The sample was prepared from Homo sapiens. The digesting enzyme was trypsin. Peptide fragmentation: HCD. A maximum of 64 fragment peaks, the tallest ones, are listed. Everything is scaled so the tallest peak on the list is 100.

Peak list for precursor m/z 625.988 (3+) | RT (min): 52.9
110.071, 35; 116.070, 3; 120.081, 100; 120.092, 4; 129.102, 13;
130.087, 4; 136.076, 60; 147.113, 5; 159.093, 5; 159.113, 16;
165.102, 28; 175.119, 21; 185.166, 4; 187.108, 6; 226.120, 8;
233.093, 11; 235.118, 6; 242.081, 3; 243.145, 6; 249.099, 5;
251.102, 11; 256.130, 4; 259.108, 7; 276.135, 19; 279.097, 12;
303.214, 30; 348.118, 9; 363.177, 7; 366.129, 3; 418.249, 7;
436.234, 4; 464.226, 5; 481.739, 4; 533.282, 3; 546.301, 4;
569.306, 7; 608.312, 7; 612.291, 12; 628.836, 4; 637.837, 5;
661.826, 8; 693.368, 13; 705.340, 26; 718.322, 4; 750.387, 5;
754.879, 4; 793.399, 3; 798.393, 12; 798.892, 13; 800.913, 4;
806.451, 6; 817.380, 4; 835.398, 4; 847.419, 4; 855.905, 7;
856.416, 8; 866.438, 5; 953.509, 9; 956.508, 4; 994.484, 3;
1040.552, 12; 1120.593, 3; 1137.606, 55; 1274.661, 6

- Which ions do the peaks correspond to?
  175.12: y1 +R
303.21: y2 +K
546.30: y4 +QD
693.37: y5 +F
806.45: y6 +L
1040.55: y8 +SF
1137.61: y9 +P
569.31: y9^2
1274.66: y10 +H
637.84: y10^2
750.39: y12^2 +PQ
800.91: y13^2 +T
276.14: b2 +FQ
628.84: y10-18^2
259.11: b2-17
226.12: int PQ
235.12: int HP
363.18: int PQH
464.23: int TPQH
110.07: imm H
120.08: imm F

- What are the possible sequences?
  1. FQTPQHPSFLFQDKR	very strong